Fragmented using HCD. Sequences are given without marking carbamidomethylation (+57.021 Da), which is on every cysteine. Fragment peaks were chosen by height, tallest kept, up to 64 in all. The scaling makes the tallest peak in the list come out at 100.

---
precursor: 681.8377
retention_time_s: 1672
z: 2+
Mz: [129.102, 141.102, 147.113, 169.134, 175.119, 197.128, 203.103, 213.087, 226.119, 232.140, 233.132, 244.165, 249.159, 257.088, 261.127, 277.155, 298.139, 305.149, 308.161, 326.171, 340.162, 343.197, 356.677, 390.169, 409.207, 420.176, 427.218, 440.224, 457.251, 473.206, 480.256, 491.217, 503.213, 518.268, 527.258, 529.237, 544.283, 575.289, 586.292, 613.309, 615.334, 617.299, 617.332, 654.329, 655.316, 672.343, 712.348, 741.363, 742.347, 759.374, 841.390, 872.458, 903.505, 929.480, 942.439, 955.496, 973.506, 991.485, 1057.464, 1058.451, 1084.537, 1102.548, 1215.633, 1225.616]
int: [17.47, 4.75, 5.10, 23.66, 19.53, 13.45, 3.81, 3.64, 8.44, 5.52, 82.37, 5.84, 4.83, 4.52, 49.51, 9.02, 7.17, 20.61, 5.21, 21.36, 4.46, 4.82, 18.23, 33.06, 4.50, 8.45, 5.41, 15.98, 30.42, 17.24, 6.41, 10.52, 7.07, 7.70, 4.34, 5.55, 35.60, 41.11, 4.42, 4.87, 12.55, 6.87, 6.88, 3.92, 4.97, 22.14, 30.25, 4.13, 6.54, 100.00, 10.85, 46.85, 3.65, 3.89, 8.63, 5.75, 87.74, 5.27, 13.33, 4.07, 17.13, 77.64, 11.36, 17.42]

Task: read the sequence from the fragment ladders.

The neutral mass calculated from the precursor m/z 681.8377 and charge 2+ is 1361.661 Da.

y-ion ladder, read starting at the C-terminus, from H2O plus a proton (19.018):
y1 175.119: +156.101 = R
y2 232.140: +57.021 = G
y4 457.251: +225.111 = tentatively P + Q, order unknown
y5 544.283: +87.032 = S
y6 672.343: +128.060 = Q
y7 759.374: +87.031 = S
y8 872.458: +113.084 = L/I
y9 973.506: +101.048 = T
y10 1102.548: +129.042 = E
y11 1215.633: +113.085 = L/I
Delta (MH+ - last y): 147.04 = M(+15.99)

b ladder as read from the N-terminus, with a proton (1.007) as the base:
b2 261.127: +260.120 = tentatively L/I + M(+15.99), or P + Y, order unknown
b3 390.169: +129.042 = E
b4 491.217: +101.048 = T

Sequence with mass gaps: M(ox)LETLSQS{225.111}GR. Any L could be I.

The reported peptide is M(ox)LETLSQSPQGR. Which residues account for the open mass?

PQ accounts for the 225.111 gap (calc. 225.111).
The peptide's calculated mass is 1361.661 Da.

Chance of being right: 0.99
Assignments:
mz,ion
175.119,y1
232.140,y2
457.251,y4
544.283,y5
672.343,y6
759.374,y7
872.458,y8
973.506,y9
1102.548,y10
1215.633,y11
261.127,b2
390.169,b3
491.217,b4
440.224,y4-NH3
527.258,y5-NH3
654.329,y6-H2O
655.316,y6-NH3
741.363,y7-H2O
742.347,y7-NH3
955.496,y9-H2O
1084.537,y10-H2O
197.128,b2-CH4SO
326.171,b3-CH4SO
427.218,b4-CH4SO
473.206,b4-H2O
586.292,b5-H2O
233.132,a2
226.119,int(PQ)